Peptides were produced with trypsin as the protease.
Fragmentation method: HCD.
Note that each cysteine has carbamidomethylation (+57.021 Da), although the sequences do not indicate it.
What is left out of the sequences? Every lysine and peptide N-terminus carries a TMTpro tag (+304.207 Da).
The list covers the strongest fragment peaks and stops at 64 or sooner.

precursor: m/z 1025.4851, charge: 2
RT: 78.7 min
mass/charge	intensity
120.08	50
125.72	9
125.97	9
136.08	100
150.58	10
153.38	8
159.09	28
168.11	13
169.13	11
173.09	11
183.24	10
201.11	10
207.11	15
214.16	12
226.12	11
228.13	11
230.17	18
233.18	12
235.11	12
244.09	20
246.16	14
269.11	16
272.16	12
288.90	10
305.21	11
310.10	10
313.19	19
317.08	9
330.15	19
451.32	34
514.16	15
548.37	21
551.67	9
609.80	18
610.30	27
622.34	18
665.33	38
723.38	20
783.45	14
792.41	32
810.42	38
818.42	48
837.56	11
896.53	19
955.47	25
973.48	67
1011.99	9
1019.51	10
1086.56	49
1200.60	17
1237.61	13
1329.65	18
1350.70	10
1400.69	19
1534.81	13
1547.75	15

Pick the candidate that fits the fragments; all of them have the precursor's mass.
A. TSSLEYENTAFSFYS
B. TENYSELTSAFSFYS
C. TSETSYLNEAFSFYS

Select C (TSETSYLNEAFSFYS).

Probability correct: 99%
Explained peaks:
imm(F) 120.08
imm(Y) 136.08
internal-FS-28 207.11
internal-LN 228.13
internal-FS 235.11
internal-NE 244.09
y2 269.11
intact tag 305.21
b3 622.34
b4 723.38
b5-18 792.41
b5 810.42
b6-18 955.47
b6 973.48
b7 1086.56
b8 1200.60
b9 1329.65
b10 1400.69
b11 1547.75